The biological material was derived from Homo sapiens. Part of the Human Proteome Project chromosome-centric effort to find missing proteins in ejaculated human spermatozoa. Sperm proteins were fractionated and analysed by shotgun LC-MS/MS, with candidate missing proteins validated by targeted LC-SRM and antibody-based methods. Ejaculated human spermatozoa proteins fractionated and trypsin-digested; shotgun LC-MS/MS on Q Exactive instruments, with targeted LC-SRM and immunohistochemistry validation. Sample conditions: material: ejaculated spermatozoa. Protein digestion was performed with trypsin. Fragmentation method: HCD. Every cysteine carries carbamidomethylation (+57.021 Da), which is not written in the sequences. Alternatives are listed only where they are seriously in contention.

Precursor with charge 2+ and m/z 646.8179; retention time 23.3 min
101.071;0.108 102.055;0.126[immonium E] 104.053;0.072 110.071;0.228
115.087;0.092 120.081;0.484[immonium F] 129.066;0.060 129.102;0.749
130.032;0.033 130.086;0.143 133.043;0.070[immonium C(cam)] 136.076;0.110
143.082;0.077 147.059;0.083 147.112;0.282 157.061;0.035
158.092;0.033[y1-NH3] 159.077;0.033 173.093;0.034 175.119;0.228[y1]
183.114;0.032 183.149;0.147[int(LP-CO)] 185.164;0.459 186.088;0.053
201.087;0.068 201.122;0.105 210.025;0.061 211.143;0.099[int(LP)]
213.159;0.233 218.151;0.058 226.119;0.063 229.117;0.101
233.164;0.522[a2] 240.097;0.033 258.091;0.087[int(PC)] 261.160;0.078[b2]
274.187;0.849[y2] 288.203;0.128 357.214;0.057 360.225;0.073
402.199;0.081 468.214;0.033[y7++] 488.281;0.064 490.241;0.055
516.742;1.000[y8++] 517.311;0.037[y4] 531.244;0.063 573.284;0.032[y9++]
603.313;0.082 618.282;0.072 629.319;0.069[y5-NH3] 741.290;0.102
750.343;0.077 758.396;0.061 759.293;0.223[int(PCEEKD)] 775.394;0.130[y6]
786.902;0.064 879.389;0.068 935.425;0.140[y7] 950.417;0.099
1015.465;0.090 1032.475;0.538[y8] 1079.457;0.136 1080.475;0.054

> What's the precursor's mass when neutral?
It comes to 1291.621 Da, via (m/z − 1.00728) × 2.

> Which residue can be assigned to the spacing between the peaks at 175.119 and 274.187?
With a residue mass of 99.068, valine (V) matches the gap of 99.068.

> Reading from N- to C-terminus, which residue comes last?
That is arginine (R).

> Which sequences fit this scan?
FLPCEEKDVR
Conf.: almost certain
Other contenders: none found

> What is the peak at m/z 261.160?
The signal at m/z 261.160 is annotated b2: the first 2 residues (FL), charge 1+.

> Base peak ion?
m/z 516.742 is identified as y8++, representing the last 8 residues (PCEEKDVR), charge 2+.

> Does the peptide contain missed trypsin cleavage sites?
No cut occurred after K7, so the count is 1.

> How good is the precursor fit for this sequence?
The m/z should be 646.8188 in theory, so the error is -1.4 ppm.